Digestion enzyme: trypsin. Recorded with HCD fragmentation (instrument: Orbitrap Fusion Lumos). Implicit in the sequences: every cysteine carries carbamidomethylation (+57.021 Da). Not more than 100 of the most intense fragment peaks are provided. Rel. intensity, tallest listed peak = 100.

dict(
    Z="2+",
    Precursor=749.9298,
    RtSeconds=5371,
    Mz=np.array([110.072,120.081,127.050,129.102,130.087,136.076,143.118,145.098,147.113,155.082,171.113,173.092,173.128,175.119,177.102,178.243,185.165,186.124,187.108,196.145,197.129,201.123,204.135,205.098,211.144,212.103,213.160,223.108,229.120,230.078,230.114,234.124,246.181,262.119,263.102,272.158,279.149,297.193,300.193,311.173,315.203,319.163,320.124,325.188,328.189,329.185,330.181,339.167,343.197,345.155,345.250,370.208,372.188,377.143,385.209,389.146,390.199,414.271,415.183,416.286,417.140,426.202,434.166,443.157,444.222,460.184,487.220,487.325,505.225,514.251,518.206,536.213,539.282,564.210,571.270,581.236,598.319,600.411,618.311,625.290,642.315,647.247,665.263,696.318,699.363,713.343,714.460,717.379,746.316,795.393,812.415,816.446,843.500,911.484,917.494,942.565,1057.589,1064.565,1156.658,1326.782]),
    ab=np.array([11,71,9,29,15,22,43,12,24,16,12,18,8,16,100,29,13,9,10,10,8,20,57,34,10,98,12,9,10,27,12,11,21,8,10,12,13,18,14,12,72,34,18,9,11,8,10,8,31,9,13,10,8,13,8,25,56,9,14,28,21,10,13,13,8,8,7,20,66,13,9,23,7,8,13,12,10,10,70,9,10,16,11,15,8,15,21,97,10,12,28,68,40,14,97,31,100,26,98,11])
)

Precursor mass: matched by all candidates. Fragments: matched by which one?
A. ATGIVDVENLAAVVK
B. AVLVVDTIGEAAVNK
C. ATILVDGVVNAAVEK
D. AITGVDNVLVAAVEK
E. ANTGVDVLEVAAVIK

Answer A: ATGIVDVENLAAVVK.

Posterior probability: 0.99
Identified fragments: 147.113 y1 | 246.181 y2 | 345.250 y3 | 416.286 y4 | 487.325 y5 | 600.411 y6 | 714.460 y7 | 843.500 y8 | 942.565 y9 | 1057.589 y10 | 1156.658 y11 | 1326.782 y13 | 173.092 b2 | 230.114 b3 | 343.197 b4 | 129.102 y1-H2O | 130.087 y1-NH3 | 155.082 b2-H2O | 212.103 b3-H2O | 325.188 b4-H2O | 539.282 b6-H2O | 145.098 a2 | 315.203 a4 | 328.189 internal IVD | 370.208 internal NLAA | 385.209 internal GIVD
Probably co-isolated: GFDNFTVVLDADGK, charge 2, m/z 749.36; its peaks: 204.135 y2 | 205.098 b2 | 319.163 y3 | 320.124 b3 | 390.199 y4 | 434.166 b4 | 505.225 y5 | 581.236 b5 | 618.311 y6 | 717.379 y7 | 816.446 y8 | 917.494 y9 | 1064.565 y10